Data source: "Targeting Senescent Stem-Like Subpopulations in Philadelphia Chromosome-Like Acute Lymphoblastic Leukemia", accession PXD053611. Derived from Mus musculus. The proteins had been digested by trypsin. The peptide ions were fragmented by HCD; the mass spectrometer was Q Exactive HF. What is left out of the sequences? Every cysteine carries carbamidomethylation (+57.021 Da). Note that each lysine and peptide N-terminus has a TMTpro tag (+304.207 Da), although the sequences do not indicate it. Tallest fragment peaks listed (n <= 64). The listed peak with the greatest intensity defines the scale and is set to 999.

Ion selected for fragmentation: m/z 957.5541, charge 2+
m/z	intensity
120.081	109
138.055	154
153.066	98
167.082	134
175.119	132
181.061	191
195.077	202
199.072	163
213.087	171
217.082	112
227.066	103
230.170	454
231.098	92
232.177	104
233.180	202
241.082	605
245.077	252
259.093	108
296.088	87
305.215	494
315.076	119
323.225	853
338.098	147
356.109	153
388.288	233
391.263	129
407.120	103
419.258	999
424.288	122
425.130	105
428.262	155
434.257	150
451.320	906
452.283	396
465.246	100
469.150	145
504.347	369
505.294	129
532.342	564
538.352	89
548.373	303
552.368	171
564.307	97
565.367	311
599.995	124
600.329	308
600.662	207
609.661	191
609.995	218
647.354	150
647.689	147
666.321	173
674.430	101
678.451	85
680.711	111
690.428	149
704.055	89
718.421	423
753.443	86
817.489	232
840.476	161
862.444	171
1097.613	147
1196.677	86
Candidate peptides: {"NIWVSGLSSNTK": "99%"}
Modified residues: only the fixed ones; Chemical formula: C73[13C]14H142N18[15N]4O25; Backbone bonds with an ion: 8 of 11; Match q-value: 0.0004; Taxon: Mus musculus; Neutral mass: 1913.094 Da; Order taken from the database: S5-L7, S9-N10
Fragment ions:
120.081	109	unknown
138.055	154	unknown
153.066	98	unknown
167.082	134	unknown
175.119	132	unknown
181.061	191	unknown
195.077	202	unknown
199.072	163	unknown
213.087	171	unknown
217.082	112	unknown
227.066	103	unknown
230.170	454	unknown
231.098	92	unknown
232.177	104	unknown
233.180	202	unknown
241.082	605	unknown
245.077	252	unknown
259.093	108	unknown
296.088	87	unknown
305.215	494	intact tag
315.076	119	unknown
323.225	853	unknown
338.098	147	unknown
356.109	153	unknown
388.288	233	unknown
391.263	129	a1
407.120	103	unknown
419.258	999	b1
424.288	122	unknown
425.130	105	unknown
428.262	155	unknown
434.257	150	unknown
451.320	906	y1
452.283	396	unknown
465.246	100	unknown
469.150	145	unknown
504.347	369	a2
505.294	129	unknown
532.342	564	b2
538.352	89	unknown
548.373	303	unknown
552.368	171	y2
564.307	97	unknown
565.367	311	unknown
599.995	124	unknown
600.329	308	unknown
600.662	207	unknown
609.661	191	unknown
609.995	218	unknown
647.354	150	unknown
647.689	147	unknown
666.321	173	unknown
674.430	101	unknown
678.451	85	unknown
680.711	111	unknown
690.428	149	a3
704.055	89	unknown
718.421	423	b3
753.443	86	y4
817.489	232	b4
840.476	161	y5
862.444	171	unknown
1097.613	147	y8
1196.677	86	y9